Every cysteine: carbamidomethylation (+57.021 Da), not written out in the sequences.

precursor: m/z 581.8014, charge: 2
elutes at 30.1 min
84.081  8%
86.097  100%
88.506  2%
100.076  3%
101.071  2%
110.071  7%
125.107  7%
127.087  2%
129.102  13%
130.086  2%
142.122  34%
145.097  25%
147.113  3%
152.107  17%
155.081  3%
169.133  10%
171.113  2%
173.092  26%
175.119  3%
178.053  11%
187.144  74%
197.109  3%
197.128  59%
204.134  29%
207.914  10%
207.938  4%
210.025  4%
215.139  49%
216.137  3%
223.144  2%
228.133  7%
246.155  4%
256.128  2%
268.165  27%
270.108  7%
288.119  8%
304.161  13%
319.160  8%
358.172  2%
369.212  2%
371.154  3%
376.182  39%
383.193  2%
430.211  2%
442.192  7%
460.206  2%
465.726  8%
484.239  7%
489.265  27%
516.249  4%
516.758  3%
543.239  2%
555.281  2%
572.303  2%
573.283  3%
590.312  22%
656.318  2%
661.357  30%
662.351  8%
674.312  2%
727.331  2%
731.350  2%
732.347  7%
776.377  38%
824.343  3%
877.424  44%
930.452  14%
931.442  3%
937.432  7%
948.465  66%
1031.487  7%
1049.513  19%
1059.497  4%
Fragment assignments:
y1 +K	147.113
y2 +G	204.134
y3 +D	319.160
y4 +G	376.182
y5 +L	489.265
y6 +T	590.312
y7 +A	661.357
y8 +D	776.377
y9 +T	877.424
y10 +A	948.465
y11 +T	1049.513
b2 +LT	215.139
b6	573.283
y1-H2O	129.102
y1-NH3	130.086
y4-H2O	358.172
y6-H2O	572.303
y9-H2O++	430.211
y10-H2O	930.452
y10-NH3	931.442
y10-H2O++	465.726
y11-H2O	1031.487
y11-H2O++	516.249
b2-H2O	197.128
b3-H2O	268.165
b4-H2O	369.212
b5-H2O	484.239
b6-H2O	555.281
b7-H2O	656.318
a2	187.144
internal-TA-CO	145.097
internal-TA-H2O	155.081
internal-LG	171.113
internal-TA	173.092
internal-ATD-H2O	270.108
internal-ATD	288.119
K-NH3 immonium	84.081
L/I immonium	86.097
First choice: LTATDATLGDGK
Certainty: 99%
Other possibilities: -
Theoretical neutral mass: 1161.5877 Da | Error: +0.4 ppm | Share of listed intensity explained: 79% | Protein: Prealbumin-like fold domain-containing protein (RAM_41670, A0A9R0P5Q8) | Residues: 226-237 | Protein's organism: Amycolatopsis mediterranei

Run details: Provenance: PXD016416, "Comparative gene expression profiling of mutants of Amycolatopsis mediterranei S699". Sample organism: Amycolatopsis mediterranei S699. Sample conditions: material: cells. Protein cleavage by trypsin. Tandem mass spectra were obtained on Q Exactive.